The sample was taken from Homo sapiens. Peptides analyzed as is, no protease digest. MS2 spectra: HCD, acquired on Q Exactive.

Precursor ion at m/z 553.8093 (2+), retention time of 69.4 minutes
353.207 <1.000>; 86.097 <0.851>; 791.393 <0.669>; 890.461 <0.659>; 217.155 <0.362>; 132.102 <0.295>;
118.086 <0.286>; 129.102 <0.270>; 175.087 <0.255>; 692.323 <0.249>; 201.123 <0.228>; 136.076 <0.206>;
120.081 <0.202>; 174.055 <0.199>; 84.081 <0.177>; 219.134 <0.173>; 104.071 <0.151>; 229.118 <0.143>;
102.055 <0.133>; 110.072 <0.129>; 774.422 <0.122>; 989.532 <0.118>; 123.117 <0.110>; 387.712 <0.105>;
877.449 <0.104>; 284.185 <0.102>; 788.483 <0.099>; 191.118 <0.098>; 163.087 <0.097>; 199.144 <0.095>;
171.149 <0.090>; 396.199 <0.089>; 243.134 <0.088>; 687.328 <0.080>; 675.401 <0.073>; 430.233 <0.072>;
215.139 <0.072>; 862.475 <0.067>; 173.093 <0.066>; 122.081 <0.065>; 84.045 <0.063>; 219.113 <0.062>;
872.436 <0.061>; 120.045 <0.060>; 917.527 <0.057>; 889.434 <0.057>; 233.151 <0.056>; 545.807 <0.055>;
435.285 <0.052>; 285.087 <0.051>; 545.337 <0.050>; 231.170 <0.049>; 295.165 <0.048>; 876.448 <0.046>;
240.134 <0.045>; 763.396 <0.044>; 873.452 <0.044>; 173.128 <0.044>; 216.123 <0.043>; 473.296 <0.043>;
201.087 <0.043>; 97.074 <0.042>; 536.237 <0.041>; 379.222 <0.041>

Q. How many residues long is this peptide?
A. Peptide length = 10 residues.

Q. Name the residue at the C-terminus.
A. Valine (V)

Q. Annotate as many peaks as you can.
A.
118.086: y1+ +V
217.155: y2+ +V
536.237: b4+
692.323: b6+ +GV
791.393: b7+ +V
396.199: b7++
890.461: b8+ +V
989.532: b9+ +V
199.144: y2-H2O+
240.134: b2-H2O+
763.396: a7+
84.045: imm E-H2O
84.081: imm K-NH3
102.055: imm E
136.076: imm Y

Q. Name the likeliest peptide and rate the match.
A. KEYDGVVVVV, probability 0.99

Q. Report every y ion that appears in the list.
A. y1 and y2.

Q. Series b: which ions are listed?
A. b4, b6, b7, b8 and b9.